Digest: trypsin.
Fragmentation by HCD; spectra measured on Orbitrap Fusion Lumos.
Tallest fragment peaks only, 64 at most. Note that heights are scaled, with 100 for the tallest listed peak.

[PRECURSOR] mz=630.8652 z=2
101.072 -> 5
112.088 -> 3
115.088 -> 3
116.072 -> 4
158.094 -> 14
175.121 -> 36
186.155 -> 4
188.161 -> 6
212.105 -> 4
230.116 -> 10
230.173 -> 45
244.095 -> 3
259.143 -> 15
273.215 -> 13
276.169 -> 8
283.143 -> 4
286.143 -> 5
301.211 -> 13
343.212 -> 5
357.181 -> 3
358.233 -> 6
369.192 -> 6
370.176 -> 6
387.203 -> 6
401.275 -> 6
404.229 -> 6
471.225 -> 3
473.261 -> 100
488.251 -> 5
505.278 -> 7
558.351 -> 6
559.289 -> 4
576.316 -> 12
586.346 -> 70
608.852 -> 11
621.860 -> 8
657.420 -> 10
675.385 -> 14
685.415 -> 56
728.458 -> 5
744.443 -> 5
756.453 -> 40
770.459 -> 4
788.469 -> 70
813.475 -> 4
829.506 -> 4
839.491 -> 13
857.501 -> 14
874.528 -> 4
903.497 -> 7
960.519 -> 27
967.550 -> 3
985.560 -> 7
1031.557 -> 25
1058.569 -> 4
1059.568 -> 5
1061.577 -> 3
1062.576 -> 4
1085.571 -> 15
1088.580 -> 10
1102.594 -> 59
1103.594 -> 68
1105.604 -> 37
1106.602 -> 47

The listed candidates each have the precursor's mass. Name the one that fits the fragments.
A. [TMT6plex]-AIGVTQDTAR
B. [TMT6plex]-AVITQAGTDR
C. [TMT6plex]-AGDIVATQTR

The answer is [TMT6plex]-AGDIVATQTR, option C. Matched ions (b and y): 3 for A, 3 for B and 17 for C.

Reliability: 99%
Peak assignments: [(473.261, "b3"), (788.469, "y7"), (586.346, "b4"), (685.415, "b5"), (230.173, "whole tag"), (756.453, "b6"), (175.121, "y1"), (960.519, "y9"), (259.143, "y2-NH3"), (857.501, "b7"), (675.385, "y6"), (158.094, "y1-NH3"), (301.211, "b1"), (273.215, "a1"), (839.491, "b7-H2O"), (576.316, "y5"), (657.420, "a5"), (230.116, "int. TQ"), (621.860, "parent-H2O(2+)"), (276.169, "y2"), (985.560, "b8"), (903.497, "y8"), (505.278, "y4"), (404.229, "y3"), (387.203, "y3-NH3"), (358.233, "b2"), (558.351, "a4"), (286.143, "int. GDI"), (488.251, "y4-NH3"), (728.458, "a6"), (101.072, "imm(Q)"), (212.105, "int. TQ-H2O"), (770.459, "y7-H2O"), (829.506, "a7"), (559.289, "y5-NH3"), (967.550, "b8-H2O"), (112.088, "imm(R-NH3)")]